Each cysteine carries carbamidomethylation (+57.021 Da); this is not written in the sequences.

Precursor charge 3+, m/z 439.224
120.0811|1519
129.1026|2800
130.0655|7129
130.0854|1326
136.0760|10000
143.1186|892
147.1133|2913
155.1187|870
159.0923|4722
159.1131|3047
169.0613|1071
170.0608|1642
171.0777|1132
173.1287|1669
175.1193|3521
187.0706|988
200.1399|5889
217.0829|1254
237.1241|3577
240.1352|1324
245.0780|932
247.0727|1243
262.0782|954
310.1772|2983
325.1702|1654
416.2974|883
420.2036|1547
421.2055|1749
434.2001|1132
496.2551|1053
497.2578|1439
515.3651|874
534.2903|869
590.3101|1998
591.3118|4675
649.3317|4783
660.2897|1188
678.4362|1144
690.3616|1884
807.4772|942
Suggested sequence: TYDEEYVLKR
Estimated probability: 99%
PTMs: none
Chemical formula: C59H90N14O20
Monoisotopic mass: 1314.6456 Da
Bonds covered: 5 of 9
Protein match: (thale cress) hypothetical protein (AXX17_At3g07450, A0A384LA38)
Protein's organism: Arabidopsis thaliana
Neutral mass: 1314.650 Da
Residues whose order the peaks leave open: T1-E4, L8-K9
Peaks accounted for:
- imm(Y), 136.0760
- y1, 175.1193
- y3-NH3^2, 200.1399
- a2, 237.1241
- y3, 416.2974
- y4, 515.3651
- y5, 678.4362
- y6, 807.4772

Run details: The sample under study is from Arabidopsis thaliana. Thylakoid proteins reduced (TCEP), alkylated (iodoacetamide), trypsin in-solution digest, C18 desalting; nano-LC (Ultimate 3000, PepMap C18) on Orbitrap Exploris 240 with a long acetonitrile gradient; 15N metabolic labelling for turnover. Recorded for this sample: strain: Col-0; genotype: wild type; treatment: 15N metabolic labelling. Protease used: trypsin. The instrument was Orbitrap Exploris 240, and the fragmentation method was HCD.